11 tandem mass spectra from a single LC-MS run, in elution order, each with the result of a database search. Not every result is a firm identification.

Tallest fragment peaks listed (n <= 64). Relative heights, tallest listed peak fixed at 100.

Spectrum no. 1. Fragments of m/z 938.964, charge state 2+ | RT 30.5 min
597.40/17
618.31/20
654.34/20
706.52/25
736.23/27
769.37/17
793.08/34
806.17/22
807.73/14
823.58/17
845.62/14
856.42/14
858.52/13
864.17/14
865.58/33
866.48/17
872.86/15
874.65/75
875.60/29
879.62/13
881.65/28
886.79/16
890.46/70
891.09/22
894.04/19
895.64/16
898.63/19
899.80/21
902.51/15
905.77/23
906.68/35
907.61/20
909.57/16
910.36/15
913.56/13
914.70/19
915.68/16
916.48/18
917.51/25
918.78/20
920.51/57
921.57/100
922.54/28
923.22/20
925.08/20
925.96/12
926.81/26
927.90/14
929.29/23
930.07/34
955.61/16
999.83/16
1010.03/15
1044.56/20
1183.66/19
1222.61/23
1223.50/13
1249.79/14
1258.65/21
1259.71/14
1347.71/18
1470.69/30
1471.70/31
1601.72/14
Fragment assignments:
| m/z | ion |
|---|---|
| 654.34 | y5 |
| 769.37 | y6 +D |
| 1044.56 | y8 +FQ |
| 1258.65 | y10 +TL |
| 1470.69 | y12 +PD |
| 793.08 | y13(2+) +N |
| 874.65 | y14(2+) +Y |
| 618.31 | b5 |
| 1222.61 | b10 |
| 1601.72 | b13 +ESY |
| 865.58 | b14(2+) or y14-H2O(2+) |
| 1223.50 | b10 isotope |
| 1259.71 | y10 isotope |
| 1471.70 | y12 isotope |
Ranked matches:
#1 KYNPDTLFQDESYKK at M+1, 0.99
Calculated mass: 1874.9050 Da

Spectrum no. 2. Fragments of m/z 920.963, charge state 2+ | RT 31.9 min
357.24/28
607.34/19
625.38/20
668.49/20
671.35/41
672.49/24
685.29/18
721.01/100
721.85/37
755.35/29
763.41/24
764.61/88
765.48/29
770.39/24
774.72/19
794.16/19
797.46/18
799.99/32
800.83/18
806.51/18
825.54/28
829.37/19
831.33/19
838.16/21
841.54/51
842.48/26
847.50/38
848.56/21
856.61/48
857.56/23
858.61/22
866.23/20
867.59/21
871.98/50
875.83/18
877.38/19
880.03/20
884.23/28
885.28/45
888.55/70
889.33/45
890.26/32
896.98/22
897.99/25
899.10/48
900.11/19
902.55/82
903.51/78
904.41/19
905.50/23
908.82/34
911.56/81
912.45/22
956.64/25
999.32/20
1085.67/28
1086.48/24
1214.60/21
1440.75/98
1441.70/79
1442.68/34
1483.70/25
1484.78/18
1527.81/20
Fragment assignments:
| m/z | ion |
|---|---|
| 357.24 | y3 +PLK |
| 671.35 | y6 +GKE |
| 770.39 | y7 +V |
| 841.54 | y8 +A |
| 956.64 | y9 +D |
| 1085.67 | y10 +E |
| 1214.60 | y11 +E |
| 1440.75 | y13 +PE |
| 721.01 | y13(2+) |
| 1527.81 | y14 +S |
| 764.61 | y14(2+) |
| 799.99 | y15(2+) +A |
| 856.61 | y16(2+) +L |
| 885.28 | y17(2+) +G |
| 755.35 | b8 |
| 999.32 | b10 +ED |
| 1483.70 | b15 |
| 847.50 | b17(2+) or y16-H2O(2+) |
| 911.56 | precursor-H2O(2+) |
| 842.48 | y8 isotope |
| 1086.48 | y10 isotope |
| 1441.70 | y13 isotope |
| 1484.78 | b15 isotope |
Ranked matches:
#1 AGLASPEEEDAVGKEPLK at M+1, 0.90
Calculated mass: 1838.9262 Da

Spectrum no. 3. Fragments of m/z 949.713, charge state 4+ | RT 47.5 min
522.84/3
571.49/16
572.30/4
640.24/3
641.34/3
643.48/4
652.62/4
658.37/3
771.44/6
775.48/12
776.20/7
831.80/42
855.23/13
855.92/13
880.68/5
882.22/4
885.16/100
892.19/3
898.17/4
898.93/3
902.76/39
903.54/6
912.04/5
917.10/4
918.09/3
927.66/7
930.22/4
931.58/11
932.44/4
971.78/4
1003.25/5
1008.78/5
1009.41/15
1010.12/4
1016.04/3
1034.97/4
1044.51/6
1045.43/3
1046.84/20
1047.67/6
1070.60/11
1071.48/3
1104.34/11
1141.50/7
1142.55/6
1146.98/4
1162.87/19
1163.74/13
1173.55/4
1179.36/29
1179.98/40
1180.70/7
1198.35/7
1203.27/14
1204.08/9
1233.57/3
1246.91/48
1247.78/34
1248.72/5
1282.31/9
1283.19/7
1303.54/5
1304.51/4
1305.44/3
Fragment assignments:
| m/z | ion |
|---|---|
| 1044.51 | y9 |
| 1141.50 | y10 +P |
| 571.49 | y10(2+) |
| 1162.87 | y21(2+) |
| 1198.35 | y22(2+) +A |
| 1246.91 | y23(2+) +P |
| 831.80 | y23(3+) |
| 1282.31 | y24(2+) +A |
| 931.58 | y26(3+) +TQ |
| 1046.84 | y29(3+) +IEC |
| 1179.36 | y33(3+) |
| 1203.27 | y34(3+) +A |
| 658.37 | b7 |
| 771.44 | b8 +I |
| 1303.54 | b13 |
| 775.48 | y21(3+) or y14-H2O(2+) |
| 855.23 | y24(3+) or b18-H2O(2+) |
| 1104.34 | b11 or y31(3+) |
| 1045.43 | y9 isotope |
| 1304.51 | b13 isotope |
Ranked matches:
#1 STAPETAIECTQAPAPASEDEKVVVEPPEGEEKVEK at M+1, 0.90

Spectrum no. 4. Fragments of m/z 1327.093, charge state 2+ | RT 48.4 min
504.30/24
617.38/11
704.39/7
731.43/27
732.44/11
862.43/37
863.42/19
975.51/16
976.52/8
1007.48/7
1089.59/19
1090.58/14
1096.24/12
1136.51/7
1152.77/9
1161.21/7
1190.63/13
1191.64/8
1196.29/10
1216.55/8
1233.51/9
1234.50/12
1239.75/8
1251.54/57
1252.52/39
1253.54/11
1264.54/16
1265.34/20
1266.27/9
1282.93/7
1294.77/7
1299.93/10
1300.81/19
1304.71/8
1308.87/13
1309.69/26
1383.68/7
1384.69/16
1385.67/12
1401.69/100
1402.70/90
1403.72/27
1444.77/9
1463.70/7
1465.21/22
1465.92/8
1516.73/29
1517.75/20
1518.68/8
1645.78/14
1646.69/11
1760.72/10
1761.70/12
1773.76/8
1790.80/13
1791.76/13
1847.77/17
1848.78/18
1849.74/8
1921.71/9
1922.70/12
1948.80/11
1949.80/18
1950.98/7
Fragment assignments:
| m/z | ion |
|---|---|
| 504.30 | y4 |
| 617.38 | y5 +I |
| 731.43 | y6 +N |
| 862.43 | y7 +M |
| 975.51 | y8 +I |
| 1089.59 | y9 +N |
| 1190.63 | y10 +T |
| 1304.71 | y11 +N |
| 1401.69 | y12 +P |
| 1516.73 | y13 +D |
| 1645.78 | y14 +E |
| 1760.72 | y15 +D |
| 1847.77 | y16 +S |
| 1948.80 | y17 +T |
| 1096.24 | y20(2+) +GNA |
| 1152.77 | y21(2+) +L |
| 1196.29 | y22(2+) +S |
| 1239.75 | y23(2+) +S |
| 1282.93 | y24(2+) +S |
| 704.39 | b8 |
| 1007.48 | b11 +TSD |
| 1136.51 | b12 +E |
| 1251.54 | b13 +D |
| 1790.80 | b18 |
| 1921.71 | b19 +M |
| 1383.68 | y12-H2O |
| 1384.69 | y12-NH3 |
| 1233.51 | b13-H2O |
| 1234.50 | b13-NH3 |
| 1773.76 | b18-NH3 |
| 732.44 | y6 isotope |
| 863.42 | y7 isotope |
| 976.52 | y8 isotope |
| 1090.58 | y9 isotope |
| 1191.64 | y10 isotope |
| 1252.52 | b13 isotope |
| 1385.67 | y12-NH3 isotope |
| 1402.70 | y12 isotope |
| 1517.75 | y13 isotope |
| 1646.69 | y14 isotope |
| 1761.70 | y15 isotope |
| 1791.76 | b18 isotope |
| 1848.78 | y16 isotope |
| 1922.70 | b19 isotope |
Ranked matches:
#1 SSSSLGNATSDEDPNTNIMNINENK at M+1, 0.99
Calculated mass: 2651.1617 Da

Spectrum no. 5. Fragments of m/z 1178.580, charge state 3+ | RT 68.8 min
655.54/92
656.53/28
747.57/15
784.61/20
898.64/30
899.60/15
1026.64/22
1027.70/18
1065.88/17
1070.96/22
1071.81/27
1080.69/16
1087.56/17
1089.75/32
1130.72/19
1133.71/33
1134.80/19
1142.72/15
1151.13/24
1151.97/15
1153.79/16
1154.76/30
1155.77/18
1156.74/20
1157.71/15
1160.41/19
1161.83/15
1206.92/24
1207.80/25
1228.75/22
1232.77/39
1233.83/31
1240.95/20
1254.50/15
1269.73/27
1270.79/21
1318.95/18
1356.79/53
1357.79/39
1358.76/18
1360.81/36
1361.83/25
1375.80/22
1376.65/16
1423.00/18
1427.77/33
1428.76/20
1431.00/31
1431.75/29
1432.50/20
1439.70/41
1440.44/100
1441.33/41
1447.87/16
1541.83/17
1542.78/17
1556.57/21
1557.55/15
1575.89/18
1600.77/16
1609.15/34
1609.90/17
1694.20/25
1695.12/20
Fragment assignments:
| m/z | ion |
|---|---|
| 655.54 | y6 |
| 784.61 | y7 +E |
| 898.64 | y8 +N |
| 1026.64 | y9 +Q |
| 1154.76 | y10 +Q |
| 1269.73 | y11 +D |
| 1356.79 | y12 +S |
| 1427.77 | y13 +A |
| 1087.56 | y20(2+) |
| 747.57 | b7 |
| 1133.71 | b10 +WAE |
| 1232.77 | b11 +V |
| 1360.81 | b12 +Q |
| 1447.87 | b13 +S |
| 1575.89 | b14 +Q |
| 1089.75 | b20(2+) |
| 1318.95 | b24(2+) |
| 1375.80 | b25(2+) +N |
| 1440.44 | b26(2+) +E |
| 1609.15 | b29(2+) +PQL |
| 1080.69 | b20-H2O(2+) |
| 656.53 | y6 isotope |
| 899.60 | y8 isotope |
| 1027.70 | y9 isotope |
| 1134.80 | b10 isotope |
| 1155.77 | y10 isotope |
| 1233.83 | b11 isotope |
| 1270.79 | y11 isotope |
| 1357.79 | y12 isotope |
| 1361.83 | b12 isotope |
| 1428.76 | y13 isotope |
Ranked matches:
#1 KPPVPLDWAEVQSQGEETN(+0.98)ASDQQNEPQLGLK, 0.50
#2 KPPVPLDWAEVQSQGEETNASDQQNEPQLGLK at M+1, 0.20
#3 KPPVPLDWAEVQSQ(+0.98)GEETNASDQQNEPQLGLK, 0.10
#4 KPPVPLDWAEVQSQGEETNASDQ(+0.98)QNEPQLGLK, 0.05

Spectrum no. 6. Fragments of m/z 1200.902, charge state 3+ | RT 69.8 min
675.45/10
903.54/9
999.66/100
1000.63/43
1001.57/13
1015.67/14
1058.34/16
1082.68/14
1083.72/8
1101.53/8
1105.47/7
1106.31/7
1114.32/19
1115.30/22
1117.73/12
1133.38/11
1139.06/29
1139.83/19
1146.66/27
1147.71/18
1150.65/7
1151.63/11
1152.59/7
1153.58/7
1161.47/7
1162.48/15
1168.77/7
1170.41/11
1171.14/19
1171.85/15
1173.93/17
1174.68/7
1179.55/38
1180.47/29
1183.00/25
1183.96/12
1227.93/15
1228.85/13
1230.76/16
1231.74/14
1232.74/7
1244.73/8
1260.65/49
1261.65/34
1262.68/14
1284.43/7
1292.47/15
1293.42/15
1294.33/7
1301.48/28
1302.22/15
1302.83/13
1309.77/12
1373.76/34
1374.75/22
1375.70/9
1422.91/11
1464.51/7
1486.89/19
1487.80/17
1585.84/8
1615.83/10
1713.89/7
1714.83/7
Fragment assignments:
| m/z | ion |
|---|---|
| 675.45 | y5 |
| 999.66 | y8 +PNL |
| 1260.65 | y10 +NM(+15.99) |
| 1373.76 | y11 +L |
| 1486.89 | y12 +I |
| 1615.83 | y13 +E |
| 1292.47 | y21(2+) |
| 1139.06 | y28(3+) |
| 903.54 | b8 |
| 1058.34 | b18(2+) |
| 1713.89 | b29(2+) |
| 1244.73 | b11-NH3 |
| 1146.66 | y9 or b10 |
| 1000.63 | y8 isotope |
| 1374.75 | y11 isotope |
| 1487.80 | y12 isotope |
Ranked matches:
#1 ADAQQNKFN(+0.98)KDQQSAFYEILNM(+15.99)PNLNEEQR, 0.25
#2 ADAQQNKFNKDQQSAFYEILNM(+15.99)PNLNEEQR at M+1, 0.15
#3 ADAQQNKFNKDQQSAFYEILN(+0.98)M(+15.99)PNLNEEQR, 0.10
#4 ADAQQN(+0.98)KFNKDQQSAFYEILNM(+15.99)PNLNEEQR, 0.10

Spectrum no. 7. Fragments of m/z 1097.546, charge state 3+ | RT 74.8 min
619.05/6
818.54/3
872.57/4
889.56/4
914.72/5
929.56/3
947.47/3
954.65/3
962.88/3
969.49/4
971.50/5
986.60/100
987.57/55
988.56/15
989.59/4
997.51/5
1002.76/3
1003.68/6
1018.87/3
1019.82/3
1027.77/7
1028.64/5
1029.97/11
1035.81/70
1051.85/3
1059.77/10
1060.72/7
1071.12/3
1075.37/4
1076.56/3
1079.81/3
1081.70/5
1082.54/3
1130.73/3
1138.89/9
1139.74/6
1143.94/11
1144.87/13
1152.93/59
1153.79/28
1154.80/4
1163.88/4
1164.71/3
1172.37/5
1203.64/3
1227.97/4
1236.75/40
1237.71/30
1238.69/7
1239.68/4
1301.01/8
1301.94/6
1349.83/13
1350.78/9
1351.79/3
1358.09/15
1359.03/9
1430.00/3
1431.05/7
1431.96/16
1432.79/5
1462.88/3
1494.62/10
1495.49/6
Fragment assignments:
| m/z | ion |
|---|---|
| 889.56 | y7 |
| 986.60 | y8 +P |
| 1236.75 | y10 +HL |
| 1349.83 | y11 +L |
| 1462.88 | y12 +I |
| 1358.09 | y22(2+) |
| 1431.96 | y23(2+) +F |
| 818.54 | b7 |
| 947.47 | b8 +E |
| 1203.64 | b10 +QQ |
| 971.50 | b16(2+) |
| 1152.93 | b19(2+) +LHL |
| 1494.62 | b25(2+) |
| 1081.70 | y9-H2O |
| 929.56 | b8-H2O |
| 1029.97 | y25-H2O(3+) or y25-NH3(3+) |
| 1035.81 | y25(3+) or y17-H2O(2+) |
| 987.57 | y8 isotope |
| 1082.54 | y9-H2O isotope |
| 1237.71 | y10 isotope |
| 1350.78 | y11 isotope |
Ranked matches:
#1 ADNKFNKEQQN(+0.98)AFYEILHLPNLTEEQR, 0.50
#2 ADNKFNKEQ(+0.98)QNAFYEILHLPNLTEEQR, 0.15
#3 ADNKFNKEQQ(+0.98)NAFYEILHLPNLTEEQR, 0.10

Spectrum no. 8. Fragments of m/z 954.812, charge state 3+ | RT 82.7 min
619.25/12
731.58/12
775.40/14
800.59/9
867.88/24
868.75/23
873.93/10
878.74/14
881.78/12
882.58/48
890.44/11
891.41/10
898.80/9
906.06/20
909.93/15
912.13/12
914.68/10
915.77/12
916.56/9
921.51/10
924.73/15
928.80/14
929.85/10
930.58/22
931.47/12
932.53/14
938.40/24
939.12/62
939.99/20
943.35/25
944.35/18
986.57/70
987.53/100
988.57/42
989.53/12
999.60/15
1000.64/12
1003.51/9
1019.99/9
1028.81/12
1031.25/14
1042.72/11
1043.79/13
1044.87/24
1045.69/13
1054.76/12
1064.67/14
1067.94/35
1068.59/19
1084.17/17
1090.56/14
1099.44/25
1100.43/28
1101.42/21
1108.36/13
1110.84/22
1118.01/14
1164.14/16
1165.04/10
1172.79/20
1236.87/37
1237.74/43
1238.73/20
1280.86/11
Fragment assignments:
| m/z | ion |
|---|---|
| 890.44 | y7 |
| 1237.74 | y10 +HLP |
| 878.74 | y14(2+) |
| 1172.79 | y19(2+) |
| 1236.87 | y20(2+) +E |
| 1280.86 | b21(2+) |
| 1090.56 | b9-NH3 |
| 775.40 | y6 or b6 |
| 987.53 | y8 or y16(2+) |
| 1044.87 | y17(2+) or b17(2+) |
| 1238.73 | y10 isotope |
Ranked matches:
#1 FNKEQQNAFYEILHLPN(+0.98)LTEEQR, 0.60
#2 FNKEQQNAFYEILHLPNLTEEQ(+0.98)R, 0.10
#3 FNKEQQN(+0.98)AFYEILHLPNLTEEQR, 0.05
#4 FNKEQQ(+0.98)NAFYEILHLPNLTEEQR, 0.05

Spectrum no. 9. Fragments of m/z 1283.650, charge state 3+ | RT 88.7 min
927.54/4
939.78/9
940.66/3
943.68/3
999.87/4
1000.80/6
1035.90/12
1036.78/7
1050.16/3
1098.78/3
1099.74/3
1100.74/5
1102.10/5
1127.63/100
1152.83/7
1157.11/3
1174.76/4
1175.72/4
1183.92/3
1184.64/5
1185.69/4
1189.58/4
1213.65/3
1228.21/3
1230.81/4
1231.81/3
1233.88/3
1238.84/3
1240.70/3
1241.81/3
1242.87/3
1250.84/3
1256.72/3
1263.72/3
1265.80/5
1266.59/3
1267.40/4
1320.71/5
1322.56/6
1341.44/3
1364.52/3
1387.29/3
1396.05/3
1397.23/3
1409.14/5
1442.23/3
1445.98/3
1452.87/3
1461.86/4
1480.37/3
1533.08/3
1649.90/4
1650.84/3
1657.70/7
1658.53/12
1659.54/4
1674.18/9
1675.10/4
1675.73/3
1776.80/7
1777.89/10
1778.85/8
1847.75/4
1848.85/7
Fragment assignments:
| m/z | ion |
|---|---|
| 1776.80 | y14 |
| 1847.75 | y15 +A |
| 1777.89 | y31(2+) |
| 1263.72 | b11 |
| 1649.90 | b15 |
| 1035.90 | b19(2+) |
| 1265.80 | b23(2+) |
| 1650.84 | b15 isotope |
Ranked matches:
#1 KYLKPSGNMFPTIGDVHLAPFTDEQLYMEQFTK at M+3, 0.30
#2 KYLKPSGNMFPTIGDVHLAPFTDEQ(+0.98)LYMEQFTK at M+2, 0.20
#3 KYLKPSGNMFPTIGDVHLAPFTDEQLYMEQ(+0.98)FTK at M+2, 0.10

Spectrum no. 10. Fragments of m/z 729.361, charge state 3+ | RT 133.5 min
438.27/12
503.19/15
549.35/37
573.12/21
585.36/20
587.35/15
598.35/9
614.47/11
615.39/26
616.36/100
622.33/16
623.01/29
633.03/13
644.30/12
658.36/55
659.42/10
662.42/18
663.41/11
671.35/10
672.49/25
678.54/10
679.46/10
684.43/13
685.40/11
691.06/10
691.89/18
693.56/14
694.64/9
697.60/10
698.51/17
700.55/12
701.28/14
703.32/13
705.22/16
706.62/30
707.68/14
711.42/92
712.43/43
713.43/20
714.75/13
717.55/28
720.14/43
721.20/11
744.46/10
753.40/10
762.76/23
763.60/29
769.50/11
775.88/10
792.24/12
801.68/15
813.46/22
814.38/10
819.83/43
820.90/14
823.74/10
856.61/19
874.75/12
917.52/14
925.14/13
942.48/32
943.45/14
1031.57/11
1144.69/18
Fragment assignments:
| m/z | ion |
|---|---|
| 438.27 | y4 |
| 585.36 | y5 +F |
| 698.51 | y6 +I |
| 813.46 | y7 +D |
| 942.48 | y8 +E |
| 1031.57 | b9 |
| 1144.69 | b10 +L |
| 573.12 | b10(2+) |
| 622.33 | b11(2+) +V |
| 744.46 | b13(2+) +ED |
| 874.75 | b15(2+) +IF |
| 925.14 | b16(2+) +T |
| 814.38 | y7 isotope |
| 943.45 | y8 isotope |
Ranked matches:
#1 LALMLNDMELVEDIFTSCK at M+1, 0.90

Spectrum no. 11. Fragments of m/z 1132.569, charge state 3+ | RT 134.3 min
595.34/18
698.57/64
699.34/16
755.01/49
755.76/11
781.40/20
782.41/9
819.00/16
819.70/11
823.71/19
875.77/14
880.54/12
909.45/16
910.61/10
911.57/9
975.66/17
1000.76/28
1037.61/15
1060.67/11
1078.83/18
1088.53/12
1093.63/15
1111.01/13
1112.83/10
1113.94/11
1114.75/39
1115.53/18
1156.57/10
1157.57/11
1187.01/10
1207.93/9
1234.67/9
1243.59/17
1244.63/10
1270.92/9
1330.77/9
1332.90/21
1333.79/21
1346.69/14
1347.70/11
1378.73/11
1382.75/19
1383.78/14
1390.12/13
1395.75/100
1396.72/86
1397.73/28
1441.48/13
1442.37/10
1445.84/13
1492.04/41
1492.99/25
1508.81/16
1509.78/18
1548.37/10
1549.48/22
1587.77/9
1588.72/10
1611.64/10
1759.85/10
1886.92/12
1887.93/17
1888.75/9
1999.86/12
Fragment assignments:
| m/z | ion |
|---|---|
| 595.34 | y4 |
| 781.40 | y6 +SV |
| 909.45 | y7 +Q |
| 1037.61 | y8 +Q |
| 1395.75 | y11 +PNF |
| 698.57 | y11(2+) |
| 1508.81 | y12 +L |
| 755.01 | y12(2+) |
| 819.00 | y13(2+) +Q |
| 875.77 | y14(2+) +L |
| 975.66 | y16(2+) +EA |
| 1332.90 | y22(2+) |
| 1390.12 | y23(2+) +N |
| 1441.48 | y24(2+) +C |
| 1492.04 | y25(2+) +T |
| 1548.37 | y26(2+) +I |
| 1346.69 | b12 |
| 1445.84 | b13 +V |
| 823.71 | b15(2+) +EA |
| 1886.92 | b17 +LQ |
| 1999.86 | b18 +L |
| 1000.76 | b18(2+) |
| 1243.59 | b22(2+) |
| 1378.73 | y11-NH3 |
| 1234.67 | b22-H2O(2+) |
| 782.41 | y6 isotope |
| 910.61 | y7 isotope |
| 1347.70 | b12 isotope |
| 1396.72 | y11 isotope |
| 1509.78 | y12 isotope |
| 1887.93 | b17 isotope |
Ranked matches:
#1 DAIITCNPEEFIVEALQLPNFQQSVQEYR at M+1, 0.80
#2 DAIITCN[+0.9840]PEEFIVEALQLPNFQQSVQEYR, 0.10

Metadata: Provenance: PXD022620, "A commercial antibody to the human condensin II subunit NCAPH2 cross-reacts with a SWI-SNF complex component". Origin (species): Homo sapiens. Conditions of this sample: extract: on-bead tryptic digest of immunoprecipitate; method: Orbitrap Fusion Lumos, 50 cm C18 column. The protease here was trypsin. Ions fragmented via CID. Low-resolution MS/MS; allow 0.5 m/z on fragment masses.